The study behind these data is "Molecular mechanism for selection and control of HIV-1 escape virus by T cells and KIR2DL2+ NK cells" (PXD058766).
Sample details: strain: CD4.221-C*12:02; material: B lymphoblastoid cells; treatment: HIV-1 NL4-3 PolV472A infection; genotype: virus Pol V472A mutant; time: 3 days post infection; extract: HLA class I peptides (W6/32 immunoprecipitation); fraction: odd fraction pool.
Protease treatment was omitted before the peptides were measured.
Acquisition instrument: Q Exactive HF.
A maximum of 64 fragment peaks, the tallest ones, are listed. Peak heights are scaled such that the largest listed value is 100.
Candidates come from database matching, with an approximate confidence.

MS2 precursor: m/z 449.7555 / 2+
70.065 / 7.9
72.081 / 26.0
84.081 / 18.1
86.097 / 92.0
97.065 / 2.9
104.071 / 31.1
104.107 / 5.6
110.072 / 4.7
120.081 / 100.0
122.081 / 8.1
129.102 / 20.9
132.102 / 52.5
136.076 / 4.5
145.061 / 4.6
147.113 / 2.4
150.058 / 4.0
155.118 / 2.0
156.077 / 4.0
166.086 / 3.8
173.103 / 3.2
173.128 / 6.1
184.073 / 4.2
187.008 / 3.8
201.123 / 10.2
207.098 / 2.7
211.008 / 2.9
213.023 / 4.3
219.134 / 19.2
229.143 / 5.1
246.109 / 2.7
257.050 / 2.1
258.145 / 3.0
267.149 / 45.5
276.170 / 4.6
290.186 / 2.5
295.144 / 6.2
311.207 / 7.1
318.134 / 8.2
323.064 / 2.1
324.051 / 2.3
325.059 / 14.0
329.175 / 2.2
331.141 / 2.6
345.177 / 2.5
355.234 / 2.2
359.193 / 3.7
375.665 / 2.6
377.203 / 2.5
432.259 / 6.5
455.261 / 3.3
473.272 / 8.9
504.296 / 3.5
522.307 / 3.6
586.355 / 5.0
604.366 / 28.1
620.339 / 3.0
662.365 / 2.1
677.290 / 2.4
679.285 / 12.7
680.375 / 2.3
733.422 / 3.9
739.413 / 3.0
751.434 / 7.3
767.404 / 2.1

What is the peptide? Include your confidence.
1. FFKVTGSL	almost certain, 99%

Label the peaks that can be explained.
72.08 (V immonium) | 84.08 (K-NH3 immonium) | 86.10 (L/I immonium) | 120.08 (F immonium) | 132.10 (y1) | 145.06 (internal GS) | 201.12 (y2-H2O) | 219.13 (y2) | 246.11 (internal TGS) | 258.15 (y3-H2O) | 267.15 (a2) | 276.17 (internal FK) | 295.14 (b2) | 345.18 (internal VTGS) | 359.19 (y4-H2O) | 377.20 (y4) | 504.30 (b4-H2O) | 522.31 (b4) | 586.36 (y6-H2O) | 604.37 (y6) | 662.37 (b6-H2O) | 680.38 (b6) | 733.42 (y7-H2O) | 739.41 (a7) | 751.43 (y7) | 767.40 (b7)

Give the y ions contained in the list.
y1, y2, y4, y6 and y7.